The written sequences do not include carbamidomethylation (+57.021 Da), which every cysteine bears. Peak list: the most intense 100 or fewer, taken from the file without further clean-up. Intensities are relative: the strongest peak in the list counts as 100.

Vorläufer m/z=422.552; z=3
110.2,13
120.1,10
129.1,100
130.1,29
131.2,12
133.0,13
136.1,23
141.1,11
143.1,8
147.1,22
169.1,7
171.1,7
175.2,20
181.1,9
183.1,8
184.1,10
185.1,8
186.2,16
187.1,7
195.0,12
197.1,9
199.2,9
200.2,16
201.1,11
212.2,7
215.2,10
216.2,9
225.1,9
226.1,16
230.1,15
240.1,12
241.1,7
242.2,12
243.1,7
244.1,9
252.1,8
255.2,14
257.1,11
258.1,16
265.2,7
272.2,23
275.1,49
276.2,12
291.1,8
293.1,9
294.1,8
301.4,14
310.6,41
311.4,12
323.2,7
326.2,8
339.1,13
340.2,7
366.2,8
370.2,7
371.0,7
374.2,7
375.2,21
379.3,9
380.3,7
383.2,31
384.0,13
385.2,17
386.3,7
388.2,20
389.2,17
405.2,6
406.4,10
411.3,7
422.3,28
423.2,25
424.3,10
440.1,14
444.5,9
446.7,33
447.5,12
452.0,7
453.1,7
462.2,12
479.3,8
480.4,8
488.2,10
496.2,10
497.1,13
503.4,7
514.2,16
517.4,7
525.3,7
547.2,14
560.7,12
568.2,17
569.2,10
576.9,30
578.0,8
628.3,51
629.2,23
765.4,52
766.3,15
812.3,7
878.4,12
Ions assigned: 175.2 y1, 272.2 y2, 310.6 b5-H2O²⁺, 371.0 b3-NH3, 374.2 y6-H2O²⁺, 383.2 y6²⁺, 385.2 y3, 388.2 b3, 496.2 y4-H2O, 514.2 y4, 576.9 y9²⁺, 628.3 y5, 629.2 y5 iso1, 765.4 y6, 766.3 y6 iso1, 878.4 y7
Possible sequences:
  ICNIHNELPR - 0.99
Chemical formula: C53H88N18O16S
Monoisotopic mass: 1264.6346 Da
Intensity explained: 26%
Precursor neutral mass: 1264.634 Da

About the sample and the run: The sample comes from Plasmodium berghei anka. Low-resolution MS/MS; allow 0.5 m/z on fragment masses.